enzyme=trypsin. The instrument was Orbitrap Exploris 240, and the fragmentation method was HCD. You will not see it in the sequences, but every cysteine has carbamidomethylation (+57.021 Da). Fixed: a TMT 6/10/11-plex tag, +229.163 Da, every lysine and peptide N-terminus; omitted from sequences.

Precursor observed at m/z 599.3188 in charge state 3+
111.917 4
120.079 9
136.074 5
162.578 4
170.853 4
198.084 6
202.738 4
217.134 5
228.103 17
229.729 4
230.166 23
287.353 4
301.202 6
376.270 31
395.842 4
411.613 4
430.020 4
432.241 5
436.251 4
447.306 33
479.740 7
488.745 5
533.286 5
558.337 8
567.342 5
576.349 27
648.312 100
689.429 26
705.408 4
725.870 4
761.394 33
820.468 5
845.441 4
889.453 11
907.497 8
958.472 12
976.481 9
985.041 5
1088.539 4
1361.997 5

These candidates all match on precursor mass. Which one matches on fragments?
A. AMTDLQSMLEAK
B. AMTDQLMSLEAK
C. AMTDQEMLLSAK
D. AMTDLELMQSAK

A = AMTDLQSMLEAK.

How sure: 99%
Assigned peaks:
376.27	y1
447.31	y2
576.35	y3
689.43	y4
820.47	y5
907.50	y6
301.20	b1
432.24	b2
533.29	b3
648.31	b4
761.39	b5
889.45	b6
976.48	b7
558.34	y3-18
958.47	b7-18
230.17	whole tag